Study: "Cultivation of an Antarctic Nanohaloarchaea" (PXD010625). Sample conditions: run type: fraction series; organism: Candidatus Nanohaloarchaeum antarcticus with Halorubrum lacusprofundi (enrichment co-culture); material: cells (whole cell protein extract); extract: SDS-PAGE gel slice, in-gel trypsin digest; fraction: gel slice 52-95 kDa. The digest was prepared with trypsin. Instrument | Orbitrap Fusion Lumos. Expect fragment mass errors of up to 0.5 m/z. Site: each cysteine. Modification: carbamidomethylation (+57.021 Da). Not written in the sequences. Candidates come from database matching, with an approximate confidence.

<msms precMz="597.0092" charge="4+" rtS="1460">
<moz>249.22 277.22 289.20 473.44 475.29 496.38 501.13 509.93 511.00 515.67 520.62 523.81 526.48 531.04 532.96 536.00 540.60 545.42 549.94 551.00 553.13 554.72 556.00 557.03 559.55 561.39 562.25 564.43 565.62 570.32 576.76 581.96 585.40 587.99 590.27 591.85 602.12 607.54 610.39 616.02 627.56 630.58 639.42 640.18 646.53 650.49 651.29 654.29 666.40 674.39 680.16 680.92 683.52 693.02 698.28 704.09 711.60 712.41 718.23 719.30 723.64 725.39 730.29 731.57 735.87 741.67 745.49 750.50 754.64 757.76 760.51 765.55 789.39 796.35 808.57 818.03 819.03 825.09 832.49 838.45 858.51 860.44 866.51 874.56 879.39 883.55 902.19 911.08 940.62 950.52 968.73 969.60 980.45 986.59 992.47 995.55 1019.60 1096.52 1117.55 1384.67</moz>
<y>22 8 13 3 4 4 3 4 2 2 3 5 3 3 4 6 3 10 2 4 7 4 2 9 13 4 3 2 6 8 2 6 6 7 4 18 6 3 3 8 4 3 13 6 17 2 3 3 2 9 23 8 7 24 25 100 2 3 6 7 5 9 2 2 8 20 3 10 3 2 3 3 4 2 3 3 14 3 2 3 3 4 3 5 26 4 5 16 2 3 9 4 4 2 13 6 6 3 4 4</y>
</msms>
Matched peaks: 289.20: y_2 +NR, 475.29: y_4 +AD, 590.27: y_5 +D, 719.30: y_6 +E, 879.39: y_7 +C, 992.47: y_8 +I, 1384.67: y_12, 693.02: y_12(2+), 750.50: y_13(2+) +D, 819.03: y_14(2+) +H, 883.55: y_15(2+) +E, 940.62: y_16(2+) +N, 968.73: y_17(2+) +G, 646.53: y_17(3+), 1019.60: y_18(2+) +T, 680.16: y_18(3+), 704.09: y_19(3+) +A, 277.22: b_2 +YL, 249.22: a_2, 741.67: y_20(3+) or y_13-H2O(2+)
Ranking:
  YLATGNEHDPTGHICEDADNR, 99%
Modifications: only the fixed ones
Formula: C97H145N31O38S
Calculated mass: 2384.0088 Da
Precursor mass error: -0.4 ppm
Intensity explained: 46%
Observed mass: 2384.008 Da